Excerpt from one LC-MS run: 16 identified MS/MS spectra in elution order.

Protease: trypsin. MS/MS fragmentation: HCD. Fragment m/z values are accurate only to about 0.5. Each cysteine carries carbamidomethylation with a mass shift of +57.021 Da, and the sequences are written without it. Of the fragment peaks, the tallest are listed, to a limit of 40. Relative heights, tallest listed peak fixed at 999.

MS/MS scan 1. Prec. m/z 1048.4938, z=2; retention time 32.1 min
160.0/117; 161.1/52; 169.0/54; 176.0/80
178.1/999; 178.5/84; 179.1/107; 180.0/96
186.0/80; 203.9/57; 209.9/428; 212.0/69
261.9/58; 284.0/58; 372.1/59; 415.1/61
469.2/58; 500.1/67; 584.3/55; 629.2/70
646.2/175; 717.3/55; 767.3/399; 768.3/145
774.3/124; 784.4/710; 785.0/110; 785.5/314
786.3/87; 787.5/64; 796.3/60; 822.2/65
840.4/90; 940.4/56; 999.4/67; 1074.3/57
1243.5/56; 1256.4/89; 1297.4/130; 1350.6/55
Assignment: FLVHSQQPCPQGAPNCQK, 0.90
Molecular formula: C89H138N28O27S2
Backbone bonds with an ion: 6 of 17
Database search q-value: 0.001
Fragment assignments:
160.0/117 n/a; 161.1/52 n/a; 169.0/54 n/a; 176.0/80 n/a
178.1/999 n/a; 178.5/84 n/a; 179.1/107 n/a; 180.0/96 n/a
186.0/80 n/a; 203.9/57 n/a; 209.9/428 n/a; 212.0/69 n/a
261.9/58 n/a; 284.0/58 n/a; 372.1/59 n/a; 415.1/61 n/a
469.2/58 a4; 500.1/67 y9^2; 584.3/55 b5; 629.2/70 y5-NH3
646.2/175 y5; 717.3/55 y6; 767.3/399 n/a; 768.3/145 n/a
774.3/124 y7; 784.4/710 n/a; 785.0/110 n/a; 785.5/314 n/a
786.3/87 n/a; 787.5/64 n/a; 796.3/60 n/a; 822.2/65 n/a
840.4/90 b7; 940.4/56 n/a; 999.4/67 y9; 1074.3/57 n/a
1243.5/56 n/a; 1256.4/89 y11; 1297.4/130 n/a; 1350.6/55 n/a

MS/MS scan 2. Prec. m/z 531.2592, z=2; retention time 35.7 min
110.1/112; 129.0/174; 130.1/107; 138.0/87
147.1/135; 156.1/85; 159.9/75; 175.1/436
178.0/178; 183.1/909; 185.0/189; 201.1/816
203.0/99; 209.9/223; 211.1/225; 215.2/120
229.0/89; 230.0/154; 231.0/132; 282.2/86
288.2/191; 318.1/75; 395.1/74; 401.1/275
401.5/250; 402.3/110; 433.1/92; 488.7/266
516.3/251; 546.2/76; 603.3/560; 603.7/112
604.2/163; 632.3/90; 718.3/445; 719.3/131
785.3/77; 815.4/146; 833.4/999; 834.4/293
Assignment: EVDDSDLIR, 0.99
Molecular formula: C43H72N12O19
Backbone bonds with an ion: 7 of 8
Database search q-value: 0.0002
Fragment assignments:
110.1/112 n/a; 129.0/174 n/a; 130.1/107 n/a; 138.0/87 n/a
147.1/135 n/a; 156.1/85 n/a; 159.9/75 n/a; 175.1/436 y1
178.0/178 n/a; 183.1/909 n/a; 185.0/189 n/a; 201.1/816 a2
203.0/99 n/a; 209.9/223 n/a; 211.1/225 b2-H2O; 215.2/120 n/a
229.0/89 b2; 230.0/154 n/a; 231.0/132 n/a; 282.2/86 n/a
288.2/191 y2; 318.1/75 n/a; 395.1/74 n/a; 401.1/275 y3
401.5/250 n/a; 402.3/110 n/a; 433.1/92 n/a; 488.7/266 n/a
516.3/251 y4; 546.2/76 b5; 603.3/560 y5; 603.7/112 n/a
604.2/163 n/a; 632.3/90 n/a; 718.3/445 y6; 719.3/131 y6 13C
785.3/77 n/a; 815.4/146 y7-H2O; 833.4/999 y7; 834.4/293 y7 13C

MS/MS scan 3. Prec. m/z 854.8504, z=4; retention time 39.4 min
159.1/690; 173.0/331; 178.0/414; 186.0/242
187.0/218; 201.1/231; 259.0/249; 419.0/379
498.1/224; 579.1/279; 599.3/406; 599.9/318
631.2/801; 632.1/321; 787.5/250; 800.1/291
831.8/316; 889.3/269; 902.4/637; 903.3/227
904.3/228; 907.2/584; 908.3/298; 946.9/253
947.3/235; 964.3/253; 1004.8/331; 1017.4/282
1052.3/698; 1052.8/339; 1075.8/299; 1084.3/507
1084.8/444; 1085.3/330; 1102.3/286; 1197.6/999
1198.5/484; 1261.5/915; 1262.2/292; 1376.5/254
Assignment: VTGQCCEEWVCDDDSAKDPM[Oxidation]DDREGLQGK, 0.98
Molecular formula: C135H210N40O56S4
Backbone bonds with an ion: 14 of 28
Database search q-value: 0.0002
Fragment assignments:
159.1/690 immonium W; 173.0/331 a2; 178.0/414 n/a; 186.0/242 y2-H2O
187.0/218 n/a; 201.1/231 b2; 259.0/249 n/a; 419.0/379 n/a
498.1/224 n/a; 579.1/279 n/a; 599.3/406 n/a; 599.9/318 n/a
631.2/801 y6; 632.1/321 y6 13C; 787.5/250 y7; 800.1/291 n/a
831.8/316 y15^2; 889.3/269 y16^2; 902.4/637 y8; 903.3/227 y8 13C
904.3/228 y23^3; 907.2/584 n/a; 908.3/298 n/a; 946.9/253 y17^2
947.3/235 n/a; 964.3/253 b8; 1004.8/331 y18^2; 1017.4/282 y9
1052.3/698 n/a; 1052.8/339 n/a; 1075.8/299 y19-NH3^2 or y19-H2O^2; 1084.3/507 y19^2
1084.8/444 n/a; 1085.3/330 n/a; 1102.3/286 n/a; 1197.6/999 n/a
1198.5/484 n/a; 1261.5/915 y11; 1262.2/292 n/a; 1376.5/254 y12

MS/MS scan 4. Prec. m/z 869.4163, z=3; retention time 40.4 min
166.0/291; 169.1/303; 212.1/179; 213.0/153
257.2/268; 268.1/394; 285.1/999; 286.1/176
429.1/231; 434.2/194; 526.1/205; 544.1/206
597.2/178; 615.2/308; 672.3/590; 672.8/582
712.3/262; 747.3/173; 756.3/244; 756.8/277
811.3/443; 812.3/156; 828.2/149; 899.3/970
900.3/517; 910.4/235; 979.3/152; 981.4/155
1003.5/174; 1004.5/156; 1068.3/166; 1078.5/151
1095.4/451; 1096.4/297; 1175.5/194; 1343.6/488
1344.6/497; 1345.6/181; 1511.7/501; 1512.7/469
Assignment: FHPDTDDAPVPAPAGDQKDVVASEK, 0.90
Molecular formula: C113H172N30O41
Backbone bonds with an ion: 10 of 24
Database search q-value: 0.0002
Fragment assignments:
166.0/291 n/a; 169.1/303 n/a; 212.1/179 n/a; 213.0/153 n/a
257.2/268 a2; 268.1/394 n/a; 285.1/999 b2; 286.1/176 n/a
429.1/231 n/a; 434.2/194 y4; 526.1/205 n/a; 544.1/206 n/a
597.2/178 b11^2; 615.2/308 n/a; 672.3/590 y13^2; 672.8/582 n/a
712.3/262 n/a; 747.3/173 y7; 756.3/244 n/a; 756.8/277 y15^2
811.3/443 n/a; 812.3/156 n/a; 828.2/149 b7; 899.3/970 b8
900.3/517 b8 13C; 910.4/235 n/a; 979.3/152 n/a; 981.4/155 n/a
1003.5/174 y9; 1004.5/156 n/a; 1068.3/166 n/a; 1078.5/151 n/a
1095.4/451 b10; 1096.4/297 b10 13C; 1175.5/194 y11; 1343.6/488 y13
1344.6/497 y13 13C; 1345.6/181 n/a; 1511.7/501 y15; 1512.7/469 y15 13C

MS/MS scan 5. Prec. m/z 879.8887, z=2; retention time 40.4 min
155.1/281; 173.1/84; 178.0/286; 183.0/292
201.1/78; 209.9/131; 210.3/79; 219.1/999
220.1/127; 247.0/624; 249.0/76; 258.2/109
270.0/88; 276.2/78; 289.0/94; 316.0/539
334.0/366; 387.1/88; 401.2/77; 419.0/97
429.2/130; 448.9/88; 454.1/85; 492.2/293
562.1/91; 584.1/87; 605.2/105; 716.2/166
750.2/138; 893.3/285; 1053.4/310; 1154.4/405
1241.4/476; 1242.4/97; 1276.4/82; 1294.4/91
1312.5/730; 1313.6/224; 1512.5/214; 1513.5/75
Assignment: M[Oxidation]VSIASTCCQLSEEK, 0.99
Molecular formula: C69H119N19O28S3
Backbone bonds with an ion: 9 of 14
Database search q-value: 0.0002
Fragment assignments:
155.1/281 n/a; 173.1/84 n/a; 178.0/286 n/a; 183.0/292 n/a
201.1/78 n/a; 209.9/131 n/a; 210.3/79 n/a; 219.1/999 a2
220.1/127 n/a; 247.0/624 b2; 249.0/76 n/a; 258.2/109 y2-H2O
270.0/88 n/a; 276.2/78 y2; 289.0/94 n/a; 316.0/539 b3-H2O
334.0/366 b3; 387.1/88 y3-H2O; 401.2/77 n/a; 419.0/97 n/a
429.2/130 b4-H2O; 448.9/88 n/a; 454.1/85 n/a; 492.2/293 y4
562.1/91 n/a; 584.1/87 n/a; 605.2/105 y5 or b6; 716.2/166 y6-NH3
750.2/138 n/a; 893.3/285 y7; 1053.4/310 y8; 1154.4/405 y9
1241.4/476 y10; 1242.4/97 y10 13C; 1276.4/82 n/a; 1294.4/91 y11-H2O
1312.5/730 y11; 1313.6/224 y11 13C; 1512.5/214 y13; 1513.5/75 y13 13C

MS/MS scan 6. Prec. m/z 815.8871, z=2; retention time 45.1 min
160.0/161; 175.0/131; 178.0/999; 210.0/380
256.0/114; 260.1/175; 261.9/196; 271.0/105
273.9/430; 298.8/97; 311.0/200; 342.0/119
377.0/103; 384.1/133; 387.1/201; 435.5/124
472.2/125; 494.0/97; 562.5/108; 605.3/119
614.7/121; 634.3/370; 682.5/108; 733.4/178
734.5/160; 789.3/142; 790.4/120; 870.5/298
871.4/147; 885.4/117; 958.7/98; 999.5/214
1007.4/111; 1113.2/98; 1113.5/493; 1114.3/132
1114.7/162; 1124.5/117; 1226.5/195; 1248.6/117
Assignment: EGSMLNEHVCSVIR, 0.99
Molecular formula: C66H111N21O23S2
Backbone bonds with an ion: 7 of 13
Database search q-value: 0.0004
Fragment assignments:
160.0/161 n/a; 175.0/131 y1; 178.0/999 n/a; 210.0/380 n/a
256.0/114 b3-H2O; 260.1/175 n/a; 261.9/196 n/a; 271.0/105 y2-NH3
273.9/430 b3; 298.8/97 n/a; 311.0/200 n/a; 342.0/119 n/a
377.0/103 n/a; 384.1/133 n/a; 387.1/201 y3 or b4-H2O; 435.5/124 n/a
472.2/125 n/a; 494.0/97 n/a; 562.5/108 n/a; 605.3/119 n/a
614.7/121 n/a; 634.3/370 y5; 682.5/108 n/a; 733.4/178 y6
734.5/160 n/a; 789.3/142 n/a; 790.4/120 n/a; 870.5/298 y7
871.4/147 y7 13C; 885.4/117 n/a; 958.7/98 n/a; 999.5/214 y8
1007.4/111 n/a; 1113.2/98 n/a; 1113.5/493 y9; 1114.3/132 n/a
1114.7/162 n/a; 1124.5/117 n/a; 1226.5/195 y10 or b11-H2O; 1248.6/117 n/a

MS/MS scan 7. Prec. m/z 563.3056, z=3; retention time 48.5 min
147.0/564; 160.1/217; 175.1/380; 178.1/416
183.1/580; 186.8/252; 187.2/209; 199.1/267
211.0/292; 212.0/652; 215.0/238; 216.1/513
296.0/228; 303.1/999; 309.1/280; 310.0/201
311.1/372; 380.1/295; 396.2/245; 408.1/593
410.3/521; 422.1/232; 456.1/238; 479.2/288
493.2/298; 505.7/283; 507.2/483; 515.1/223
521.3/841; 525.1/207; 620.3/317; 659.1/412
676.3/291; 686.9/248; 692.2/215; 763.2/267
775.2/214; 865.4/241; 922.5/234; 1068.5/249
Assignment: IPPNVVPAKIPEGGDGQ, 0.90
Molecular formula: C75H122N20O24
Backbone bonds with an ion: 6 of 16
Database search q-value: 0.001
Fragment assignments:
147.0/564 y1; 160.1/217 n/a; 175.1/380 n/a; 178.1/416 n/a
183.1/580 a2; 186.8/252 n/a; 187.2/209 n/a; 199.1/267 n/a
211.0/292 b2; 212.0/652 n/a; 215.0/238 n/a; 216.1/513 n/a
296.0/228 n/a; 303.1/999 n/a; 309.1/280 n/a; 310.0/201 n/a
311.1/372 n/a; 380.1/295 n/a; 396.2/245 n/a; 408.1/593 n/a
410.3/521 n/a; 422.1/232 b4; 456.1/238 n/a; 479.2/288 n/a
493.2/298 a5; 505.7/283 n/a; 507.2/483 n/a; 515.1/223 b10^2
521.3/841 b5; 525.1/207 n/a; 620.3/317 b6; 659.1/412 y7
676.3/291 b14-H2O^2; 686.9/248 n/a; 692.2/215 n/a; 763.2/267 n/a
775.2/214 n/a; 865.4/241 n/a; 922.5/234 n/a; 1068.5/249 y11

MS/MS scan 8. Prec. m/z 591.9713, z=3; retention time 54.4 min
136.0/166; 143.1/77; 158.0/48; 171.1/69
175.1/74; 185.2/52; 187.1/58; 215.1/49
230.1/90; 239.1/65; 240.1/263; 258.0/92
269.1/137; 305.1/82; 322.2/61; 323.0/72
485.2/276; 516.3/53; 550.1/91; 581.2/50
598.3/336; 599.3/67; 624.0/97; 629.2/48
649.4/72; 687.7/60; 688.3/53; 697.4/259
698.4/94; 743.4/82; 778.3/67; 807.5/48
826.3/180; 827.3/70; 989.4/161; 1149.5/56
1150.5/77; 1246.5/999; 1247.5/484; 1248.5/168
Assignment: LGTQKPCYEVIYFR, 0.99
Molecular formula: C82H124N20O22S
Backbone bonds with an ion: 11 of 13
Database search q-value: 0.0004
Fragment assignments:
136.0/166 immonium Y; 143.1/77 a2; 158.0/48 y1-NH3; 171.1/69 b2
175.1/74 y1; 185.2/52 n/a; 187.1/58 n/a; 215.1/49 n/a
230.1/90 n/a; 239.1/65 n/a; 240.1/263 n/a; 258.0/92 n/a
269.1/137 n/a; 305.1/82 y2-NH3; 322.2/61 y2; 323.0/72 n/a
485.2/276 y3; 516.3/53 n/a; 550.1/91 n/a; 581.2/50 y4-NH3
598.3/336 y4; 599.3/67 y4 13C; 624.0/97 y9^2; 629.2/48 n/a
649.4/72 n/a; 687.7/60 y10^2; 688.3/53 n/a; 697.4/259 y5
698.4/94 y5 13C; 743.4/82 y11-NH3^2 or y11-H2O^2; 778.3/67 n/a; 807.5/48 n/a
826.3/180 y6; 827.3/70 y6 13C; 989.4/161 y7; 1149.5/56 y8
1150.5/77 n/a; 1246.5/999 y9; 1247.5/484 y9 13C; 1248.5/168 n/a

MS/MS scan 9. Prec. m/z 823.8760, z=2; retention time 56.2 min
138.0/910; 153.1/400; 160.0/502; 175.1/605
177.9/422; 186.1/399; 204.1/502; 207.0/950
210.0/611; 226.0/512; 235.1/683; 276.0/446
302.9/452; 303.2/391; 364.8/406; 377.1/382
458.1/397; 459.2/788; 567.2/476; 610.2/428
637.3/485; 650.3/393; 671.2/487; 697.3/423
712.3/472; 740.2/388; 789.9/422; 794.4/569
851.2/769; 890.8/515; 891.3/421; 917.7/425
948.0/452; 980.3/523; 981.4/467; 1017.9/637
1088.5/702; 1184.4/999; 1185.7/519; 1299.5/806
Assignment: SFIDGFEGPSGYSQR, 0.99
Molecular formula: C73H103N19O25
Backbone bonds with an ion: 10 of 14
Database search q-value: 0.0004
Fragment assignments:
138.0/910 n/a; 153.1/400 n/a; 160.0/502 n/a; 175.1/605 y1
177.9/422 n/a; 186.1/399 n/a; 204.1/502 n/a; 207.0/950 a2
210.0/611 n/a; 226.0/512 n/a; 235.1/683 b2; 276.0/446 n/a
302.9/452 y2; 303.2/391 n/a; 364.8/406 n/a; 377.1/382 n/a
458.1/397 n/a; 459.2/788 n/a; 567.2/476 n/a; 610.2/428 y5
637.3/485 n/a; 650.3/393 y12^2; 671.2/487 n/a; 697.3/423 y6
712.3/472 n/a; 740.2/388 n/a; 789.9/422 n/a; 794.4/569 y7
851.2/769 y8; 890.8/515 n/a; 891.3/421 n/a; 917.7/425 n/a
948.0/452 n/a; 980.3/523 y9; 981.4/467 n/a; 1017.9/637 n/a
1088.5/702 n/a; 1184.4/999 y11; 1185.7/519 n/a; 1299.5/806 y12

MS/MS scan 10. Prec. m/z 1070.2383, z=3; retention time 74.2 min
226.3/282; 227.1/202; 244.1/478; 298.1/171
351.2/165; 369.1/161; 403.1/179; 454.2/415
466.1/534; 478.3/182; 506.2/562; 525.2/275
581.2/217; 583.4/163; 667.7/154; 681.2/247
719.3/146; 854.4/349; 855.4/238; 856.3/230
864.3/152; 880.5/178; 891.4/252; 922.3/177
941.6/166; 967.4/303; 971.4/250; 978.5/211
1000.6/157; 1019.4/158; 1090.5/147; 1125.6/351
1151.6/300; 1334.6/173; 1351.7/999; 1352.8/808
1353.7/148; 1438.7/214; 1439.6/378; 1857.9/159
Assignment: KYTLPPGVDPTQVSSSLSPEGTLTVEAPLPK, 0.90
Molecular formula: C144H234N34O48
Backbone bonds with an ion: 11 of 30
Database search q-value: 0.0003
Fragment assignments:
226.3/282 n/a; 227.1/202 n/a; 244.1/478 y2; 298.1/171 n/a
351.2/165 n/a; 369.1/161 n/a; 403.1/179 n/a; 454.2/415 y4
466.1/534 n/a; 478.3/182 n/a; 506.2/562 b4; 525.2/275 y5
581.2/217 n/a; 583.4/163 n/a; 667.7/154 n/a; 681.2/247 n/a
719.3/146 n/a; 854.4/349 y8; 855.4/238 y8 13C; 856.3/230 n/a
864.3/152 n/a; 880.5/178 n/a; 891.4/252 n/a; 922.3/177 n/a
941.6/166 n/a; 967.4/303 y9; 971.4/250 b9; 978.5/211 b19^2
1000.6/157 n/a; 1019.4/158 n/a; 1090.5/147 n/a; 1125.6/351 y11
1151.6/300 b11-H2O; 1334.6/173 y13-NH3; 1351.7/999 y13; 1352.8/808 y13 13C
1353.7/148 n/a; 1438.7/214 y14; 1439.6/378 n/a; 1857.9/159 b18

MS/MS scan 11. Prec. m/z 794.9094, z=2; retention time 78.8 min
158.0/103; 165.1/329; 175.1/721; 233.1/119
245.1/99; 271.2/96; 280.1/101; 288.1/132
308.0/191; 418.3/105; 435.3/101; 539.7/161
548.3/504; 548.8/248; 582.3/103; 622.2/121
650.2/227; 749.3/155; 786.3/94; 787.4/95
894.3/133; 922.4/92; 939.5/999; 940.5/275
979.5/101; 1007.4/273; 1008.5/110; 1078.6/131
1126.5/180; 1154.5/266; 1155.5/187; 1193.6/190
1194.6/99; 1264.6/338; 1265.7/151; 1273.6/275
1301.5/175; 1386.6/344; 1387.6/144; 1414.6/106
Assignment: FCADRPFLFFIR, 0.99
Molecular formula: C77H109N19O16S
Backbone bonds with an ion: 8 of 11
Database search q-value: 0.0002
Fragment assignments:
158.0/103 y1-NH3; 165.1/329 n/a; 175.1/721 y1; 233.1/119 n/a
245.1/99 n/a; 271.2/96 y2-NH3; 280.1/101 a2; 288.1/132 y2
308.0/191 b2; 418.3/105 y3-NH3; 435.3/101 y3; 539.7/161 n/a
548.3/504 y8^2; 548.8/248 n/a; 582.3/103 y4; 622.2/121 a5
650.2/227 b5; 749.3/155 n/a; 786.3/94 n/a; 787.4/95 n/a
894.3/133 b7; 922.4/92 y7-NH3; 939.5/999 y7; 940.5/275 y7 13C
979.5/101 a8; 1007.4/273 b8; 1008.5/110 b8 13C; 1078.6/131 y8-NH3
1126.5/180 a9; 1154.5/266 b9; 1155.5/187 b9 13C; 1193.6/190 y9-NH3
1194.6/99 y9-NH3 13C; 1264.6/338 y10-NH3; 1265.7/151 y10-NH3 13C; 1273.6/275 a10
1301.5/175 b10; 1386.6/344 a11; 1387.6/144 n/a; 1414.6/106 b11

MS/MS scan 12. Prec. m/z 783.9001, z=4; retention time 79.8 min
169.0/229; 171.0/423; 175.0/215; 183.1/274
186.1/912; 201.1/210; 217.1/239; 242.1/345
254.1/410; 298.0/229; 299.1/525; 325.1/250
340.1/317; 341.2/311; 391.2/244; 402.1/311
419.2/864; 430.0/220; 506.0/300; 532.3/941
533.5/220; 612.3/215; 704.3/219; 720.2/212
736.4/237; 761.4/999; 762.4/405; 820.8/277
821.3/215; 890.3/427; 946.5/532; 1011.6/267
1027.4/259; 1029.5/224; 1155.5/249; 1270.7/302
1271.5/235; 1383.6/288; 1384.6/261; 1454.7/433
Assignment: ANLLSPFGKNPELQVDFGTGTGQGGDIPFR, 0.90
Molecular formula: C140H214N38O44
Backbone bonds with an ion: 8 of 29
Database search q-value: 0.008
Fragment assignments:
169.0/229 b2-NH3; 171.0/423 n/a; 175.0/215 y1; 183.1/274 n/a
186.1/912 b2; 201.1/210 n/a; 217.1/239 n/a; 242.1/345 n/a
254.1/410 n/a; 298.0/229 n/a; 299.1/525 b3; 325.1/250 n/a
340.1/317 n/a; 341.2/311 n/a; 391.2/244 n/a; 402.1/311 n/a
419.2/864 y3; 430.0/220 n/a; 506.0/300 n/a; 532.3/941 y4
533.5/220 n/a; 612.3/215 n/a; 704.3/219 y6; 720.2/212 n/a
736.4/237 n/a; 761.4/999 y7; 762.4/405 y7 13C; 820.8/277 n/a
821.3/215 n/a; 890.3/427 n/a; 946.5/532 y9; 1011.6/267 n/a
1027.4/259 n/a; 1029.5/224 y10-H2O; 1155.5/249 n/a; 1270.7/302 n/a
1271.5/235 n/a; 1383.6/288 n/a; 1384.6/261 n/a; 1454.7/433 n/a

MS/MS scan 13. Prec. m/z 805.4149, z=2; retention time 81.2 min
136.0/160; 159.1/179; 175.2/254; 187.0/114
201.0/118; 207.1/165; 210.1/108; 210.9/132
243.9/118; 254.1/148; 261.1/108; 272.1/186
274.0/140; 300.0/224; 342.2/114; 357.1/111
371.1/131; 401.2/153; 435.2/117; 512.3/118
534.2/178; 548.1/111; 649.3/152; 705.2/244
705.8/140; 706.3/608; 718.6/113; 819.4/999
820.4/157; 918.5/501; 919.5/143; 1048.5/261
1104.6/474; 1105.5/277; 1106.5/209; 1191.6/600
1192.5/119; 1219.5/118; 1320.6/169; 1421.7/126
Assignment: TSTESWVLGDVFLR, 0.99
Molecular formula: C73H112N18O23
Backbone bonds with an ion: 11 of 13
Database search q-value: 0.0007
Fragment assignments:
136.0/160 n/a; 159.1/179 immonium W; 175.2/254 y1; 187.0/114 n/a
201.0/118 n/a; 207.1/165 n/a; 210.1/108 n/a; 210.9/132 n/a
243.9/118 n/a; 254.1/148 n/a; 261.1/108 n/a; 272.1/186 b3-H2O
274.0/140 n/a; 300.0/224 n/a; 342.2/114 n/a; 357.1/111 n/a
371.1/131 n/a; 401.2/153 b4-H2O or y7-H2O^2; 435.2/117 y3; 512.3/118 n/a
534.2/178 y4; 548.1/111 n/a; 649.3/152 y5; 705.2/244 n/a
705.8/140 n/a; 706.3/608 y6; 718.6/113 n/a; 819.4/999 y7
820.4/157 y7 13C; 918.5/501 y8; 919.5/143 y8 13C; 1048.5/261 n/a
1104.6/474 y9; 1105.5/277 y9 13C; 1106.5/209 n/a; 1191.6/600 y10
1192.5/119 y10 13C; 1219.5/118 n/a; 1320.6/169 y11; 1421.7/126 y12

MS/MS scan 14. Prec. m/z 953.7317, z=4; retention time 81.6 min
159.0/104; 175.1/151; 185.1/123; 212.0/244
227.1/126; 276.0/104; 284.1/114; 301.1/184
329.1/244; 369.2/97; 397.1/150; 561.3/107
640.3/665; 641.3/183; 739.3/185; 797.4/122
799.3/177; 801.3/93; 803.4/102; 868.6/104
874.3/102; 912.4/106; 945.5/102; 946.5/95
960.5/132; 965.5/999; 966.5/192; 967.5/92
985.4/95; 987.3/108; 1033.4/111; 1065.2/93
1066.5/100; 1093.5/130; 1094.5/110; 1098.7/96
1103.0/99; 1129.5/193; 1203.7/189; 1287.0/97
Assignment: ASAVLPGVSESEILSNEVFQEAGEM[Oxidation]KQPEVPSPLAR, 0.90
Molecular formula: C165H267N43O58S
Backbone bonds with an ion: 8 of 35
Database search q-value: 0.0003
Fragment assignments:
159.0/104 b2; 175.1/151 y1; 185.1/123 n/a; 212.0/244 b3-H2O
227.1/126 n/a; 276.0/104 n/a; 284.1/114 n/a; 301.1/184 n/a
329.1/244 b4; 369.2/97 n/a; 397.1/150 n/a; 561.3/107 n/a
640.3/665 y6; 641.3/183 y6 13C; 739.3/185 y7; 797.4/122 n/a
799.3/177 n/a; 801.3/93 n/a; 803.4/102 n/a; 868.6/104 n/a
874.3/102 n/a; 912.4/106 n/a; 945.5/102 n/a; 946.5/95 n/a
960.5/132 n/a; 965.5/999 y9; 966.5/192 y9 13C; 967.5/92 n/a
985.4/95 n/a; 987.3/108 n/a; 1033.4/111 n/a; 1065.2/93 y19^2
1066.5/100 n/a; 1093.5/130 y10; 1094.5/110 y10 13C; 1098.7/96 n/a
1103.0/99 n/a; 1129.5/193 y20^2 or b22^2; 1203.7/189 y11-H2O; 1287.0/97 y23^2 or b25-H2O^2

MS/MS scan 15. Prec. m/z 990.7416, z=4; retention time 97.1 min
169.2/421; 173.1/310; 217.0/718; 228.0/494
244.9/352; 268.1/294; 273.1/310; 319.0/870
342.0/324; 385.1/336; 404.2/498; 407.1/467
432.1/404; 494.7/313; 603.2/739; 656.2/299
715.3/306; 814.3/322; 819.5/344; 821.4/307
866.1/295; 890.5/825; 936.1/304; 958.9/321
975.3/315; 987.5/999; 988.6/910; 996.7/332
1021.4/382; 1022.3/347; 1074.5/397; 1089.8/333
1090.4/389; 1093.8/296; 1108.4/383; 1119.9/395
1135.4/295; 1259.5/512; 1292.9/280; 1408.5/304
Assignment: SCALWDLEEDTEYIVHVQAISIQGQSPASEPVLFK, 0.90
Molecular formula: C177H271N43O58S
Backbone bonds with an ion: 10 of 34
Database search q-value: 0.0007
Fragment assignments:
169.2/421 n/a; 173.1/310 n/a; 217.0/718 n/a; 228.0/494 n/a
244.9/352 n/a; 268.1/294 n/a; 273.1/310 n/a; 319.0/870 b3
342.0/324 n/a; 385.1/336 n/a; 404.2/498 n/a; 407.1/467 y3
432.1/404 b4; 494.7/313 n/a; 603.2/739 y5; 656.2/299 n/a
715.3/306 n/a; 814.3/322 n/a; 819.5/344 y7; 821.4/307 n/a
866.1/295 n/a; 890.5/825 y8; 936.1/304 n/a; 958.9/321 n/a
975.3/315 b8; 987.5/999 y9; 988.6/910 n/a; 996.7/332 n/a
1021.4/382 n/a; 1022.3/347 n/a; 1074.5/397 y10; 1089.8/333 n/a
1090.4/389 n/a; 1093.8/296 n/a; 1108.4/383 n/a; 1119.9/395 n/a
1135.4/295 n/a; 1259.5/512 y12; 1292.9/280 n/a; 1408.5/304 n/a

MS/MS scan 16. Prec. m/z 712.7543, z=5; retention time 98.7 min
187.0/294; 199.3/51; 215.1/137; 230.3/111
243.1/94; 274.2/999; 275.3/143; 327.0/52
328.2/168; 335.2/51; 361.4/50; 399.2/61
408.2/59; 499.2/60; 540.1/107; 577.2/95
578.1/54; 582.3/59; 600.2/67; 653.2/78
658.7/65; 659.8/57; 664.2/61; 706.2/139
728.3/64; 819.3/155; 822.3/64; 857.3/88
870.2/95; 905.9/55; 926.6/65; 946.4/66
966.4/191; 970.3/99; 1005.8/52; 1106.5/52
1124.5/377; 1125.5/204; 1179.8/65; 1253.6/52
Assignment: DVLAVIEKPTGSEQPAGCLENQVSAFLEEICR, 0.90
Molecular formula: C152H247N41O53S2
Backbone bonds with an ion: 9 of 31
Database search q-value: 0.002
Fragment assignments:
187.0/294 a2; 199.3/51 n/a; 215.1/137 b2; 230.3/111 n/a
243.1/94 n/a; 274.2/999 n/a; 275.3/143 n/a; 327.0/52 n/a
328.2/168 b3; 335.2/51 y2; 361.4/50 n/a; 399.2/61 b4
408.2/59 n/a; 499.2/60 n/a; 540.1/107 n/a; 577.2/95 y4
578.1/54 n/a; 582.3/59 n/a; 600.2/67 n/a; 653.2/78 n/a
658.7/65 n/a; 659.8/57 n/a; 664.2/61 n/a; 706.2/139 y5
728.3/64 n/a; 819.3/155 y6; 822.3/64 n/a; 857.3/88 n/a
870.2/95 n/a; 905.9/55 n/a; 926.6/65 n/a; 946.4/66 n/a
966.4/191 y7; 970.3/99 n/a; 1005.8/52 n/a; 1106.5/52 n/a
1124.5/377 y9; 1125.5/204 y9 13C; 1179.8/65 n/a; 1253.6/52 n/a